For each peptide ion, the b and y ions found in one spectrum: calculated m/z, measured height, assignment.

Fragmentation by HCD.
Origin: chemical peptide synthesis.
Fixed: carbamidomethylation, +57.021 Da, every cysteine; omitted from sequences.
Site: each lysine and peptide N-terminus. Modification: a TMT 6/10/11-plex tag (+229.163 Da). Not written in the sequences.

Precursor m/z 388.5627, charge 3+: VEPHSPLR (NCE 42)
175.119; 80 = y1
193.132; 3 = y3^2
288.203; 9 = y2
305.177; 4 = y5^2
329.239; 80 = b1
346.700; 3 = b4^2
385.256; 38 = y3
390.216; 1 = b5^2
458.281; 100 = b2
472.288; 44 = y4
555.334; 25 = b3
609.347; 10 = y5
706.399; 3 = y6

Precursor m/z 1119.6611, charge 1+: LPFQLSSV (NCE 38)
205.118; 3 = y2
292.150; 1 = y3
343.254; 100 = b1
440.307; 11 = b2
587.375; 15 = b3
715.434; 25 = b4
777.414; 2 = y7
828.518; 6 = b5
915.550; 3 = b6

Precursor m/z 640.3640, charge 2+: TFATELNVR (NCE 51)
175.119; 100 = y1
274.187; 18 = y2
331.218; 65 = b1
388.230; 8 = y3
478.286; 65 = b2
501.314; 19 = y4
549.323; 64 = b3
630.357; 4 = y5
650.371; 40 = b4
731.405; 3 = y6
779.414; 31 = b5
802.442; 2 = y7
892.498; 1 = b6

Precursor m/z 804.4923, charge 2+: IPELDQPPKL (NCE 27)
343.254; 100 = b1
440.307; 1 = b2
569.350; 7 = b3
586.413; 4 = y3
633.369; 25 = y9^2
682.434; 5 = b4
683.465; 33 = y4
738.945; 12 = b9^2
797.461; 40 = b5
811.524; 29 = y5
925.519; 12 = b6
1039.635; 4 = y7
1265.730; 47 = y9

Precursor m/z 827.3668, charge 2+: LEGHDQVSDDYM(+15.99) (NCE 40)
166.053; 51 = y1
329.117; 22 = y2
343.254; 17 = b1
455.235; 100 = b6^2
472.297; 34 = b2
504.769; 9 = b7^2
529.318; 50 = b3
548.285; 2 = b8^2
605.799; 5 = b9^2
663.312; 6 = b10^2
666.377; 26 = b4
781.404; 89 = b5
909.463; 28 = b6
1008.531; 5 = b7
1210.590; 2 = b9
1325.617; 4 = b10

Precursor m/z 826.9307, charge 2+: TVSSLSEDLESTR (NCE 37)
175.119; 42 = y1
276.167; 9 = y2
331.218; 59 = b1
363.199; 41 = y3
430.286; 31 = b2
492.241; 7 = y4
517.318; 21 = b3
604.350; 28 = b4
605.325; 100 = y5
717.434; 26 = b5
720.352; 18 = y6
804.466; 14 = b6
849.395; 4 = y7
933.509; 10 = b7
936.427; 12 = y8
1048.536; 58 = b8
1136.543; 11 = y10
1161.620; 8 = b9
1223.575; 24 = y11
1290.663; 9 = b10
1322.643; 16 = y12
1377.695; 2 = b11
1478.742; 8 = b12

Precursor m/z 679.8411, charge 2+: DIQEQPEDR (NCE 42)
175.119; 100 = y1
290.146; 44 = y2
345.197; 69 = b1
419.188; 1 = y3
458.281; 30 = b2
516.241; 20 = y4
586.340; 33 = b3
644.300; 13 = y5
715.382; 31 = b4
773.342; 4 = y6
843.441; 19 = b5
901.401; 6 = y7
1014.485; 21 = y8
1069.536; 2 = b7
1184.563; 4 = b8

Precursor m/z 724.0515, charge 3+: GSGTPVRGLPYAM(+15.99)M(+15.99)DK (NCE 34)
287.192; 10 = b1
376.276; 100 = y1
442.761; 20 = b7^2
491.303; 10 = y2
527.814; 10 = b9^2
532.293; 30 = b4
558.767; 10 = y7^2
657.872; 10 = b11^2
693.391; 20 = b12^2
728.414; 20 = b6

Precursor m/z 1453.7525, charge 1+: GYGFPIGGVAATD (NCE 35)
235.092; 3 = y2
287.192; 20 = b1
450.255; 27 = b2
507.276; 74 = b3
654.345; 100 = b4
751.398; 14 = b5
800.415; 4 = y9
864.482; 15 = b6
921.503; 14 = b7
978.525; 22 = b8
1077.593; 9 = b9
1148.630; 11 = b10

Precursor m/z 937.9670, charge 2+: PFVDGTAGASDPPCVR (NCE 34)
175.119; 3 = y1
474.291; 6 = b2
573.360; 5 = b3
628.324; 100 = y5
688.387; 14 = b4
745.408; 2 = b5
846.456; 3 = b6
917.493; 2 = b7
974.514; 1 = b8
1045.552; 1 = b9
1187.547; 2 = y12
1247.611; 20 = b11

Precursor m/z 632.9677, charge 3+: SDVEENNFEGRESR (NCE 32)
175.119; 21 = y1
262.151; 100 = y2
274.151; 1 = y4^2
302.662; 43 = y5^2
317.202; 5 = b1
367.183; 3 = y6^2
391.194; 7 = y3
432.229; 38 = b2
440.717; 6 = y7^2
497.739; 6 = y8^2
531.298; 29 = b3
554.760; 46 = y9^2
604.316; 5 = y5
619.281; 39 = y10^2
660.340; 45 = b4
683.803; 4 = y11^2
733.337; 46 = y12^2
753.855; 14 = b11^2
789.383; 28 = b5
790.850; 7 = y13^2
818.376; 69 = b12^2
861.892; 19 = b13^2
903.426; 11 = b6
1017.469; 10 = b7
1164.537; 2 = b8
1293.580; 6 = b9

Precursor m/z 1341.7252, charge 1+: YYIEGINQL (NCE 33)
374.203; 2 = y3
393.234; 55 = b1
556.297; 100 = b2
669.381; 63 = b3
798.424; 77 = b4
855.445; 93 = b5
968.529; 42 = b6
1082.572; 26 = b7
1210.631; 12 = b8

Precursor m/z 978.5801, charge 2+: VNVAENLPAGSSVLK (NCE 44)
329.239; 55 = b1
376.276; 50 = y1
443.282; 100 = b2
489.360; 24 = y2
542.350; 48 = b3
588.428; 8 = y3
613.387; 37 = b4
675.460; 7 = y4
742.430; 42 = b5
762.492; 4 = y5
819.514; 7 = y6
856.473; 44 = b6
890.551; 2 = y7
969.557; 8 = b7
987.604; 16 = y8
1100.688; 2 = y9

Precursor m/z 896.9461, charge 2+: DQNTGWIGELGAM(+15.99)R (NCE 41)
175.119; 69 = y1
322.154; 1 = y2
345.197; 100 = b1
473.256; 43 = b2
563.297; 4 = y5
587.299; 42 = b3
688.346; 33 = b4
745.368; 85 = b5
931.447; 64 = b6
1044.531; 21 = b7
1101.553; 15 = b8
1230.595; 15 = b9
1343.679; 2 = b10
1400.701; 4 = b11